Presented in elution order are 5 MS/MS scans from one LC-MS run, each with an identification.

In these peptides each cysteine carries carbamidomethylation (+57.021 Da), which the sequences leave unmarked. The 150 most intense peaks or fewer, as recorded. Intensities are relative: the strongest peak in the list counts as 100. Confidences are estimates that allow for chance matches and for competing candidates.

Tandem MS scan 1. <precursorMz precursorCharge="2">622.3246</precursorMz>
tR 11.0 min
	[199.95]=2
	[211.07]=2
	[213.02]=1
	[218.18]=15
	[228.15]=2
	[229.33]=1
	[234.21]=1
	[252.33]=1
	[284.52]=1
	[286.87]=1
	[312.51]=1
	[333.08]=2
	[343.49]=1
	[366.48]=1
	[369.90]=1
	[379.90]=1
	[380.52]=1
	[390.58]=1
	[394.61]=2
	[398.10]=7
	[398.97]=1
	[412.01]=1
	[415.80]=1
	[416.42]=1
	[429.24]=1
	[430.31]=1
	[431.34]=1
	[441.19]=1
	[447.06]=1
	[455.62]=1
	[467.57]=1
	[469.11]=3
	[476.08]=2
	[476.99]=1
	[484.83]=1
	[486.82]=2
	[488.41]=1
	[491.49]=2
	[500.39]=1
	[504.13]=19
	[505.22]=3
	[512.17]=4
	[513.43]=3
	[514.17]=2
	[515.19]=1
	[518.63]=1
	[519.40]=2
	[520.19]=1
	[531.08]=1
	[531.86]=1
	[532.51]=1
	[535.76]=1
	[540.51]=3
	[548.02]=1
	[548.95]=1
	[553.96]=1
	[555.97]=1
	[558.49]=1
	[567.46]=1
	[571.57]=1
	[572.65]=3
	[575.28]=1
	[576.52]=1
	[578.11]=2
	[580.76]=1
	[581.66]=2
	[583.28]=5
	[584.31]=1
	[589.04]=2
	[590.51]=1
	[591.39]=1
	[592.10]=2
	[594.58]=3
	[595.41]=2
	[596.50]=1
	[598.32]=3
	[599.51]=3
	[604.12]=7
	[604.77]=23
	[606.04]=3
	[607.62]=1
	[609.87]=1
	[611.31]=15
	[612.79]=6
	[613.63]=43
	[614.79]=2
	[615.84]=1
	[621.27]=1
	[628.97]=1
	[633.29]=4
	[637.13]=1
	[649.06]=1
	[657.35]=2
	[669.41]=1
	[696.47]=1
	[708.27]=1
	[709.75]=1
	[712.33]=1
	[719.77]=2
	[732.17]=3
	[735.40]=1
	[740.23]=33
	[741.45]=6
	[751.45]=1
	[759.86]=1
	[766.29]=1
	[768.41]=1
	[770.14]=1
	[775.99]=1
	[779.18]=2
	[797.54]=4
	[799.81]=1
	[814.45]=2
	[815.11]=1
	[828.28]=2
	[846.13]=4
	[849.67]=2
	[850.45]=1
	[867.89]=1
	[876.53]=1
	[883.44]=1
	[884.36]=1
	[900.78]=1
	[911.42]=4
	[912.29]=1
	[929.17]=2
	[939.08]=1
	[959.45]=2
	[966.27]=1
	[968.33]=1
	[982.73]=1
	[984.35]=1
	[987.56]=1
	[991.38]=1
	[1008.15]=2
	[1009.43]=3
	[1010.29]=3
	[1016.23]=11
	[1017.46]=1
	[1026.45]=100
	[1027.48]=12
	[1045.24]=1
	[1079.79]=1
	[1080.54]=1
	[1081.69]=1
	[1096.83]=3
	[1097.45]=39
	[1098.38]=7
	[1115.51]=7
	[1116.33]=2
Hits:
#1 ARGINVEGNDAK (confidence 0.99)
Molecular formula: C50H86N18O19; Mass error: +2.4 ppm; Observed mass: 1242.635 Da
Ion assignments:
211.07 → b2-17
218.18 → y2
398.10 → b4
398.97 → b4+i
504.13 → y5
505.22 → y5+i
512.17 → b5
583.28 → a6
611.31 → b6
613.63 → precursor-18^2
633.29 → y6
732.17 → y7
740.23 → b7
797.54 → b8
911.42 → b9
912.29 → b9+i
1009.43 → b10-17
1016.23 → y10
1026.45 → b10
1027.48 → b10+i
1097.45 → b11
1098.38 → b11+i

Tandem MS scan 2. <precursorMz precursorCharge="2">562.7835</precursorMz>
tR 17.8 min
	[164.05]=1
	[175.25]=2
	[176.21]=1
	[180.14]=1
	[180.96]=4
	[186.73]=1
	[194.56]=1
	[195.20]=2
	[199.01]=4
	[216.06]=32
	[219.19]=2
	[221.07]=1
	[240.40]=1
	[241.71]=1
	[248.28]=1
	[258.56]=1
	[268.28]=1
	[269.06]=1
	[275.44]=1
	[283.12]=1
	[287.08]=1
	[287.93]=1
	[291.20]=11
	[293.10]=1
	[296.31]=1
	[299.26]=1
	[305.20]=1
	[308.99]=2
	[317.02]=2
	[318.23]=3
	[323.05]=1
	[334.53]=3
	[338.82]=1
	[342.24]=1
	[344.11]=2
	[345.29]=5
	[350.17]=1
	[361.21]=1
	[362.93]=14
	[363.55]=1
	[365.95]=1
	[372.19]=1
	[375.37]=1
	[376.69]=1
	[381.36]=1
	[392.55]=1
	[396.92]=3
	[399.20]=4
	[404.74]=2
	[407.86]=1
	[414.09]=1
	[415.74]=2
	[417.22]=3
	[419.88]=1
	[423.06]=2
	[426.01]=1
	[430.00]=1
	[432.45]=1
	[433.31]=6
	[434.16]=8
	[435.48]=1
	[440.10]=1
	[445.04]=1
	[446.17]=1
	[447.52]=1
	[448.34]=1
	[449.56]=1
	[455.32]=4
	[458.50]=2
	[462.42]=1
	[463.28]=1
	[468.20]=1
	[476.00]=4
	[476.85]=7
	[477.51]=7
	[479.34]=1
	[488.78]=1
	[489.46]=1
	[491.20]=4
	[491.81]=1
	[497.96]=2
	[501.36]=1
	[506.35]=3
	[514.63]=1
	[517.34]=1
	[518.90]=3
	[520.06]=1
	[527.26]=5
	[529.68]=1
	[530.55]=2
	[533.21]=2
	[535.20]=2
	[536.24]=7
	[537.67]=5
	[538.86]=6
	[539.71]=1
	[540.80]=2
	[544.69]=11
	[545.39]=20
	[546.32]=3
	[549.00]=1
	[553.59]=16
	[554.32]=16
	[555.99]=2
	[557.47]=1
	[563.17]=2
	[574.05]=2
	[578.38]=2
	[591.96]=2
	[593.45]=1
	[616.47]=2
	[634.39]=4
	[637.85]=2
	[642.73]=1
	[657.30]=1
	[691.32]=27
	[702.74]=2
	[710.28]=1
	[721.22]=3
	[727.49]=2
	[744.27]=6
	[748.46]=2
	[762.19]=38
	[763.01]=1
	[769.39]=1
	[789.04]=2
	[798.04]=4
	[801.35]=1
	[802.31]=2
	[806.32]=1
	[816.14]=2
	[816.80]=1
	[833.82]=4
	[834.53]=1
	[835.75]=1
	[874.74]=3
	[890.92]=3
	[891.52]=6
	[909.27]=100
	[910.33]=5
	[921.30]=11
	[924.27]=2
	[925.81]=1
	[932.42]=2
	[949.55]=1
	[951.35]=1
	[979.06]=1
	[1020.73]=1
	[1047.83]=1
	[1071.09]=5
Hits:
#1 SQFAGTEISGK (confidence 0.99)
Molecular formula: C48H77N13O18; Mass error: +1.3 ppm; Observed mass: 1123.552 Da
Ion assignments:
199.01 → b2-17
216.06 → b2
291.20 → y3
362.93 → b3
417.22 → b4-17
434.16 → b4
491.20 → b5
553.59 → precursor-18^2
574.05 → b6-18
634.39 → y6
691.32 → y7
721.22 → b7
744.27 → y8-18
762.19 → y8
763.01 → y8+i
891.52 → y9-18
909.27 → y9
910.33 → y9+i
921.30 → b9

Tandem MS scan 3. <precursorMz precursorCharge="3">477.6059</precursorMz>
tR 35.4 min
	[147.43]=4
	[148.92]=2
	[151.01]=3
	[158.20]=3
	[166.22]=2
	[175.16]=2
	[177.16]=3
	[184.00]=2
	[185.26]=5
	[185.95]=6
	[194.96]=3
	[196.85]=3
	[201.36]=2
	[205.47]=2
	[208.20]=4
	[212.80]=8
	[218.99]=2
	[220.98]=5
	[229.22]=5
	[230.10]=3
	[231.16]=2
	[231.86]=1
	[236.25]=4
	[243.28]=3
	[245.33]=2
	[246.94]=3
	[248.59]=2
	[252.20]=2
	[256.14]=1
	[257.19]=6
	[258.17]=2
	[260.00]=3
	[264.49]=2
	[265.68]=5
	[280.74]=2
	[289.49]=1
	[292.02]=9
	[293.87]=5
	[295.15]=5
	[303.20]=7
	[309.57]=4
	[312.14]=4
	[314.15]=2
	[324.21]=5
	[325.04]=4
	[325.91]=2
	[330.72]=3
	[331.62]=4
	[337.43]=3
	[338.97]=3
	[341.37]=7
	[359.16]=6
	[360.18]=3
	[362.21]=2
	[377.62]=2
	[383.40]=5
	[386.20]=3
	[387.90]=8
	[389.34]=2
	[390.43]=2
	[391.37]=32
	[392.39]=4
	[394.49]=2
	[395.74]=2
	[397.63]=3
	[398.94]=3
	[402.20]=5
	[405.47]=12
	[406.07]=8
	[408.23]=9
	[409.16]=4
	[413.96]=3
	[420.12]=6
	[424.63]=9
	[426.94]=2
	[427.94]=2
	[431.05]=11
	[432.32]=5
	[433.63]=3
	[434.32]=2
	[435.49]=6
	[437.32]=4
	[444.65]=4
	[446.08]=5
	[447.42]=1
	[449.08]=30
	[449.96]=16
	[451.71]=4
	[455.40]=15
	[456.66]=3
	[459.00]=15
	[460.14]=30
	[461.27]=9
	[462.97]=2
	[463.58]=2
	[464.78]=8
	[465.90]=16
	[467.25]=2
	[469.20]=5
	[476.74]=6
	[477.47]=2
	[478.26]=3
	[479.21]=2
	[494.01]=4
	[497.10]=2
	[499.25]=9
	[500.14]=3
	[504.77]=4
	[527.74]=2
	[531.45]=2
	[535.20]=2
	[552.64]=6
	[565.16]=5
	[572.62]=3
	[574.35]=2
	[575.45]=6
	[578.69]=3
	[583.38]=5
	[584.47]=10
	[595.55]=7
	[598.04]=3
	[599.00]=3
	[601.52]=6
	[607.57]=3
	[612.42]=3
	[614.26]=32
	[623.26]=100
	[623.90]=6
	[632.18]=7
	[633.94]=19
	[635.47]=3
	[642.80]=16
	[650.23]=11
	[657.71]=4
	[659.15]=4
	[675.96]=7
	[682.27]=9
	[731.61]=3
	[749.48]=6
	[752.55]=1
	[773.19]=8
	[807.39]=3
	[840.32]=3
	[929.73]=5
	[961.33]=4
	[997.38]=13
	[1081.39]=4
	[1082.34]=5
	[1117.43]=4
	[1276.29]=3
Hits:
#1 GKTFTDVVHSLVK (confidence 0.99)
Molecular formula: C65H107N17O19; Mass error: +2.1 ppm; Observed mass: 1429.796 Da
Ion assignments:
185.95 → b2
292.02 → y5^2
359.16 → y3
391.37 → y7^2
424.63 → b8^2
449.08 → y8^2
499.25 → y9^2
583.38 → y5
584.47 → b11-18^2
614.26 → y11-18^2
623.26 → y11^2
633.94 → b12-18^2
642.80 → b12^2
650.23 → b6
682.27 → y6
997.38 → y9

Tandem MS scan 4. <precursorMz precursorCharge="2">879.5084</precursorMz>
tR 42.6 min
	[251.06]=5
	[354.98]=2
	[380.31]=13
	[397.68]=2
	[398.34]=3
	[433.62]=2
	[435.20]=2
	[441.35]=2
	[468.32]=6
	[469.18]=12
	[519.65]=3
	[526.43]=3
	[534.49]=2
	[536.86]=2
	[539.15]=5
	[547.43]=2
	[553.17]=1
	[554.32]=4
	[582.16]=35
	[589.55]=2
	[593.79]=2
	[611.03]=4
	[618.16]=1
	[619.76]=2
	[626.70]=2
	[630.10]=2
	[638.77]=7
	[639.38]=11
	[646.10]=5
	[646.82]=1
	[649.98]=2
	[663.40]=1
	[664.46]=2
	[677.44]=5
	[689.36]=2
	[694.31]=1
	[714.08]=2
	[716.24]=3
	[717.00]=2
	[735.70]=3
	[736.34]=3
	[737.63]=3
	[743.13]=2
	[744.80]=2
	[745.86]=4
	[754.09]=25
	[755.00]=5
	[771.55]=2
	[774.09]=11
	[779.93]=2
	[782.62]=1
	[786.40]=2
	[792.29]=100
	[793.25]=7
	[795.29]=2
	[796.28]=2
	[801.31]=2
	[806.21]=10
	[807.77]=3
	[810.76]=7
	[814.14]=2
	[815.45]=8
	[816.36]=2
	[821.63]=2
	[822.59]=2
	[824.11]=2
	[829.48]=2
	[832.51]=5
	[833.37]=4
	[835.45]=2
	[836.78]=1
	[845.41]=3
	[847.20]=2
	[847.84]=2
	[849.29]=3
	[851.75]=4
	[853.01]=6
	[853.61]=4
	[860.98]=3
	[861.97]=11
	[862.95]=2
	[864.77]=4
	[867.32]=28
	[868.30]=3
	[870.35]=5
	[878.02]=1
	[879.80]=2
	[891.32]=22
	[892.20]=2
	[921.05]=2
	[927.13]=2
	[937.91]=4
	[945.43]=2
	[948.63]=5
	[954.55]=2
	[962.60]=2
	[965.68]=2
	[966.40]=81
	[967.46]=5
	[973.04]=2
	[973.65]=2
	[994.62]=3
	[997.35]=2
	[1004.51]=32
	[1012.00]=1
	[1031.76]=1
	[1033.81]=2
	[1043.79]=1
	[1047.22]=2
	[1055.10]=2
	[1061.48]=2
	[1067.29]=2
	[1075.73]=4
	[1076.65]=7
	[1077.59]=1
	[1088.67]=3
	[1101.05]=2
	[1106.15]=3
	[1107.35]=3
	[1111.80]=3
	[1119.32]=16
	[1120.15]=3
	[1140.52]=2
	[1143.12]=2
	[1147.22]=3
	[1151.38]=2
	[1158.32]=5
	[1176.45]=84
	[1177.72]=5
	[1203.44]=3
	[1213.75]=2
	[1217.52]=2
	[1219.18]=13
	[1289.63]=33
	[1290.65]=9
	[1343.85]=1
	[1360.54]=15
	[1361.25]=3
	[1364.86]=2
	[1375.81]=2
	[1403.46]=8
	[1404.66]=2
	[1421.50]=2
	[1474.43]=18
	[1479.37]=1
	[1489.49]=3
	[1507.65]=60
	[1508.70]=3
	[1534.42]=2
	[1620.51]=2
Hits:
#1 HIFAIGDIVPGVALAHK (confidence 0.99)
Molecular formula: C83H132N22O20; Mass error: +1.9 ppm; Observed mass: 1757.002 Da
Ion assignments:
251.06 → b2
469.18 → b4
539.15 → y5
582.16 → b5
639.38 → b6
736.34 → b7-18
754.09 → b7
755.00 → b7+i
792.29 → y8
793.25 → y8+i
806.21 → b16^2
849.29 → b8-18
867.32 → b8
868.30 → b8+i
891.32 → y9
892.20 → y9+i
966.40 → b9
967.46 → b9+i
1004.51 → y10
1119.32 → y11
1120.15 → y11+i
1176.45 → y12
1289.63 → y13
1360.54 → y14
1403.46 → b14
1404.66 → b14+i
1474.43 → b15
1507.65 → y15
1508.70 → y15+i

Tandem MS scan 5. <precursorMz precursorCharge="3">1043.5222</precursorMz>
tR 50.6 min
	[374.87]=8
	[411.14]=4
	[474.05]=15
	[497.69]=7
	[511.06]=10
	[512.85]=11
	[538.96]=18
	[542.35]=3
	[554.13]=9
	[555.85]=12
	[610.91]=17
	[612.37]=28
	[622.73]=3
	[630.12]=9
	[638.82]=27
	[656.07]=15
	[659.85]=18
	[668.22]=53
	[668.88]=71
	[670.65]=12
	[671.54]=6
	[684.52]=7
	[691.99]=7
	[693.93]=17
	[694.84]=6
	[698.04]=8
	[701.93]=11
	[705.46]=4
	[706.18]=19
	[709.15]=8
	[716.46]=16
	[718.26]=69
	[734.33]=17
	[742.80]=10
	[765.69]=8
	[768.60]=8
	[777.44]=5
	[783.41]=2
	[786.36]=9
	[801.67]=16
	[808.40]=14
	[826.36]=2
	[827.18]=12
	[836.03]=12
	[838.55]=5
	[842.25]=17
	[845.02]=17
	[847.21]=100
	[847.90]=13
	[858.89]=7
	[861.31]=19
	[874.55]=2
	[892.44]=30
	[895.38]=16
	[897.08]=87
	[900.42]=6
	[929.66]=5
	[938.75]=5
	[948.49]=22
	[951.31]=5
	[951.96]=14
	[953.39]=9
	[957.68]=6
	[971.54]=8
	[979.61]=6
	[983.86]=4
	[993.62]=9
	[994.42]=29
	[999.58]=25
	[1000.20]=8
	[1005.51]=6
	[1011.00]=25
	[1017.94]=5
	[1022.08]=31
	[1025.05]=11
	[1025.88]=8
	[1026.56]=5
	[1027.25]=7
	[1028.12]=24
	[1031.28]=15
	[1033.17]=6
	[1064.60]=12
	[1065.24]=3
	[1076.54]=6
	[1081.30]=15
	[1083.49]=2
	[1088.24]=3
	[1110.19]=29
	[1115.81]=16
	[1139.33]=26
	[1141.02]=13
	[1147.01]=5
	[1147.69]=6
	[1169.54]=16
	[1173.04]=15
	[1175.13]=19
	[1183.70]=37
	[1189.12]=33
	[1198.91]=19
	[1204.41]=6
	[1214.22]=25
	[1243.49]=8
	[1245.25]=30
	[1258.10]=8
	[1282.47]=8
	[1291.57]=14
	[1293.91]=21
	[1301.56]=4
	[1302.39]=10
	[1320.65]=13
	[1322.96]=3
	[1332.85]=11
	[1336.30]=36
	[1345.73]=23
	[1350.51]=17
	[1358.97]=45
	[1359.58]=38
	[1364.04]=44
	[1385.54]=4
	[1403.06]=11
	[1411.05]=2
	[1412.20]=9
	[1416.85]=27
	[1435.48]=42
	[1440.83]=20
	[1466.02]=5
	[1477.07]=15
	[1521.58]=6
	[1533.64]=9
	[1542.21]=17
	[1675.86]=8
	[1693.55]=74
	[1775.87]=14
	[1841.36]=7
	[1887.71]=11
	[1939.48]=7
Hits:
#1 HCQQNVDDILLVPEGQVCGTIIDLYTK (confidence 0.99)
Molecular formula: C135H218N36O45S2; Mass error: +4.1 ppm; Observed mass: 3127.545 Da
Ion assignments:
411.14 → y3
554.13 → b4
555.85 → b9^2
612.37 → b10^2
668.22 → b5
668.88 → b11^2
718.26 → b12^2
734.33 → y13^2
847.21 → y15^2
897.08 → y16^2
953.39 → y17^2
1110.19 → b9
1183.70 → y10
1189.12 → b21^2
1245.25 → b22^2
1282.47 → y11
1293.91 → b23-18^2
1336.30 → b11
1350.51 → b24-18^2
1359.58 → b24^2
1435.48 → b12
1693.55 → y15

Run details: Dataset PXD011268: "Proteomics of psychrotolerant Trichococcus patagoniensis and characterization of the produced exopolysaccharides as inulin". Organism of origin: Trichococcus patagoniensis. Cleavage enzyme: trypsin. Setup: LTQ Orbitrap, CID. MS2 resolution: low (0.5 m/z tolerance).